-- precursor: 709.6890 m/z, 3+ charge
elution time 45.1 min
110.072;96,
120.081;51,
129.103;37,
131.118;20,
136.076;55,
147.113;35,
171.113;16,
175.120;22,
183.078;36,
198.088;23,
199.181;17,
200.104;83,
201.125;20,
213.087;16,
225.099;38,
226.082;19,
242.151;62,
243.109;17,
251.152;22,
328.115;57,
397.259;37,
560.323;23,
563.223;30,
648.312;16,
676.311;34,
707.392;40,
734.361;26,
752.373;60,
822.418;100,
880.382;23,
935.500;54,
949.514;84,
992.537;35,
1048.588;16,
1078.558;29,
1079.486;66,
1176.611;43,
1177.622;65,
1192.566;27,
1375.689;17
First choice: AQISHSQPDDLIDFYHLK (99%)
Mods: none | Monoisotopic mass: 2126.0433 Da | Precursor error: +0.9 ppm | Bond coverage: 9 of 17 | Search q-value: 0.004 | Precursor neutral mass: 2126.045 Da | Residues the ladder does not order: A1-Q2, I3-Q7, P8-D10, H16-L17
Peak assignments:
immonium H	110.07
immonium F	120.08
y_1-H2O	129.10
immonium Y	136.08
y_1	147.11
b_2-NH3	183.08
b_2	200.10
int. IS	201.13
int. PD	213.09
int. SH	225.10
int. QI	242.15
int. HL	251.15
int. PDD	328.12
y_3	397.26
y_4	560.32
y_5	707.39
b_7-H2O	734.36
b_7	752.37
y_6	822.42
y_7	935.50
y_8	1048.59
b_10	1079.49
b_11	1192.57
y_11	1375.69

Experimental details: Protease: trypsin. Fragmentation method: HCD.